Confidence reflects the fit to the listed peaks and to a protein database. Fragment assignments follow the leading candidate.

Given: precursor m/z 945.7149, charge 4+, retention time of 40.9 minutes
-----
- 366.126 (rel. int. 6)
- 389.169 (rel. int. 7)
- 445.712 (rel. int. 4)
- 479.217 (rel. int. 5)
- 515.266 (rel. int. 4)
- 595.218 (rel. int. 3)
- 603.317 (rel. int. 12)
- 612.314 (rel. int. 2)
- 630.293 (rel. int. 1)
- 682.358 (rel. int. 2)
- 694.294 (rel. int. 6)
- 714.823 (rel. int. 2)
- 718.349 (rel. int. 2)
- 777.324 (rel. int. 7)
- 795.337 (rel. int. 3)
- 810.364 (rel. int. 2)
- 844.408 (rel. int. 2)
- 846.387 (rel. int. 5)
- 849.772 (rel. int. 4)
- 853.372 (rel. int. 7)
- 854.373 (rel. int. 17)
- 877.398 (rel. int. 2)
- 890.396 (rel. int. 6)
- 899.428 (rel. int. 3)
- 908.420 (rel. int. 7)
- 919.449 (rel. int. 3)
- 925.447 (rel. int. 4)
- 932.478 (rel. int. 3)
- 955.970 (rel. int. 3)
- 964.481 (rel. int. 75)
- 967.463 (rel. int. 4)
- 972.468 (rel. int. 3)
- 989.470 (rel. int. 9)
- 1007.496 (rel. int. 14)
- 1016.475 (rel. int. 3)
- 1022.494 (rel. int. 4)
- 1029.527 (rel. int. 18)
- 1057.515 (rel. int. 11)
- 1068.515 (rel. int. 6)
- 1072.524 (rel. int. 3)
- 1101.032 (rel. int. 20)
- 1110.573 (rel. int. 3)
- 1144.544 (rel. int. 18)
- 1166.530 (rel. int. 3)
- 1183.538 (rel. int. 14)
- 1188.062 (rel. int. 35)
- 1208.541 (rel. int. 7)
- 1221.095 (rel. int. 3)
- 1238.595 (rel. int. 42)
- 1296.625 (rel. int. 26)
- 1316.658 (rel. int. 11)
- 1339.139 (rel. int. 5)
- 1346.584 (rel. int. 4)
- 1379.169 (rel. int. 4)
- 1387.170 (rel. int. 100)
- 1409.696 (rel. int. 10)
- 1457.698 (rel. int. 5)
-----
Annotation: y_5 at 603.32 | y_6 at 718.35 | y_8 at 932.48 | y_9 at 1029.53 | y_9 2+ at 515.27 | y_11 at 1316.66 | y_17 2+ at 964.48 | y_19 2+ at 1057.52 | y_20 2+ at 1101.03 | y_21 2+ at 1144.54 | y_22 2+ at 1188.06 | y_23 2+ at 1238.60 | y_26 2+ at 1387.17 | b_5 at 595.22 | b_6 at 694.29 | b_7 at 795.34 | b_8 at 908.42 | b_9 at 1007.50 | y_17-NH3 2+ at 955.97 | b_6-CH4SO at 630.29 | b_7-H2O at 777.32 | b_8-H2O at 890.40 | b_9-H2O at 989.47 | PSGRVD internal at 612.31
Possible peptides:
#1 FM(+15.99)DANVTLVPSITSSSADPSGRVDTWPTLDGELER - 90%
Modifications: oxidation on M2; Formula: C162H255N43O59S; Backbone bonds with an ion: 16 of 34; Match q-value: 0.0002; Order taken from the database: F1-N5, P10-I12, A17-D18, P19-D24, T25-W26, T28-L29, G31-R35

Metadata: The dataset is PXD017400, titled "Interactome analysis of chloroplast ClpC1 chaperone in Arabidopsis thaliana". The material is from Arabidopsis thaliana. Recorded for this sample: material: rosette leaf, StrepTactin affinity eluate. Digestion enzyme: trypsin. Recorded on Q Exactive.